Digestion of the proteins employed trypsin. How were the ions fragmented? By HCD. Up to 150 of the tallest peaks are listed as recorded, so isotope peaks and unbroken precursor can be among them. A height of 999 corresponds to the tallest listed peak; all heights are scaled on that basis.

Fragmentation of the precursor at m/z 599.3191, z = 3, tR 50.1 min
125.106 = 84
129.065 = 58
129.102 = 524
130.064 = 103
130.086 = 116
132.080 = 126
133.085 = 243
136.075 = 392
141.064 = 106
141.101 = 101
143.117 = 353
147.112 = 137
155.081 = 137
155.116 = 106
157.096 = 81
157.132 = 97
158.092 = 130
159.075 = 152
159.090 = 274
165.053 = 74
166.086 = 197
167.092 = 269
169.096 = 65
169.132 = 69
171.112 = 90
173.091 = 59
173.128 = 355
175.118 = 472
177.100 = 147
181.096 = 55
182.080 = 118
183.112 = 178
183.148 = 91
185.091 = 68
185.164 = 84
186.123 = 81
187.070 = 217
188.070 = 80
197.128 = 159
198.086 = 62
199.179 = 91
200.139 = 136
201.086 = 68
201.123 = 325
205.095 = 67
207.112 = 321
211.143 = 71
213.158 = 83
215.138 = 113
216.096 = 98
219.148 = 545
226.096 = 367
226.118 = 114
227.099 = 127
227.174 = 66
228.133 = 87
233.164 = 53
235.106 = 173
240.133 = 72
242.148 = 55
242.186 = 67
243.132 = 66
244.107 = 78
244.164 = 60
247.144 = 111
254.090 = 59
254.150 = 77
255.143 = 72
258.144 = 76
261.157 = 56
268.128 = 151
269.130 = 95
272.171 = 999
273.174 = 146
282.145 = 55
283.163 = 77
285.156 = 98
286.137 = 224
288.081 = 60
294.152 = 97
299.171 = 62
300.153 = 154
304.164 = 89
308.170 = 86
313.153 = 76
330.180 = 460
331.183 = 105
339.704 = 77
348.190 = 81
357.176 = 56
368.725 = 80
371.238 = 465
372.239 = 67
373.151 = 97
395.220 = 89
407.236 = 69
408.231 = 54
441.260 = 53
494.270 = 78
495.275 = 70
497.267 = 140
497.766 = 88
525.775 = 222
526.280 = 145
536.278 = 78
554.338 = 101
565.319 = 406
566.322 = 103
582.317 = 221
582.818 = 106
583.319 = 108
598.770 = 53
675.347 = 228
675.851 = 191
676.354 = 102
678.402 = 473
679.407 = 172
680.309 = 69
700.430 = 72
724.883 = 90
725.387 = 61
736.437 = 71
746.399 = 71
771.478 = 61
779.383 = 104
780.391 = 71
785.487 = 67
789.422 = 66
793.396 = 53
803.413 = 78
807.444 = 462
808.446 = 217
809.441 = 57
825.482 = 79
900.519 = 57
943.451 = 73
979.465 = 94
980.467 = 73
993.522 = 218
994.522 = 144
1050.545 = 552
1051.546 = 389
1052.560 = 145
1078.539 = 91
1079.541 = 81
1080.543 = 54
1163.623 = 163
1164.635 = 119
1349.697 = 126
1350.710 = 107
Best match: LSFVGELGWELH[Carbamidomethyl]VPR (0.90)
Modifications: carbamidomethylation on H12
Formula: C84H126N22O22
Share of listed intensity explained: 65%
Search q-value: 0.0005
Peak labels: y2 272.171, y8 1050.545, int(FV-CO) 219.148, int(VG-CO) 129.102, y5 678.402, y1 175.118, y3 371.238, y6 807.444, b3-H2O 330.180, y4 565.319, y8 M+1 1051.546, a2 173.128, int(LG-CO) 143.117, b2 201.123, int(SF-CO) 207.112, immonium W 159.090, y11^2 675.347, int(VGE) 286.137, y8^2 525.775, y9^2 582.317, y7 993.522, int(GE) 187.070, y6 M+1 808.446, y11^2 M+1 675.851, b2-H2O 183.112, int(SF) 235.106, y5 M+1 679.407, y9 1163.623, int(VP) 197.128, int(GEL) 300.153, int(GE-CO) 159.075, int(VGE-H2O) 268.128, y2 M+1 273.174, y8^2 M+1 526.280, y7 M+1 994.522, y7^2 497.267, y1-NH3 158.092, y11 1349.697, y9 M+1 1164.635, int(EL-CO) 215.138, int(FV) 247.144, y9^2 M+2 583.319, y11 M+1 1350.710, y9^2 M+1 582.818, b3-H2O M+1 331.183, y4 M+1 566.322, y11^2 M+2 676.354, int(GWE) 373.151, int(LG) 171.112, y12^2 724.883, int(FVG) 304.164, y6-H2O^2 395.220, y7^2 M+1 497.766, int(LH[Carbamidomethyl]) 308.170, y3^2 186.123, b3 348.190, int(VG) 157.096, int(GW) 244.107, int(ELH[Carbamidomethyl]V) 536.278, y4^2 283.163, y5^2 339.704, y2-NH3 255.143, b7 746.399, int(VP-CO) 169.132, int(LH[Carbamidomethyl]V) 407.236, y3 M+1 372.239, int(EL) 243.132, y12^2 M+1 725.387, int(GELG) 357.176, int(GEL-H2O) 282.145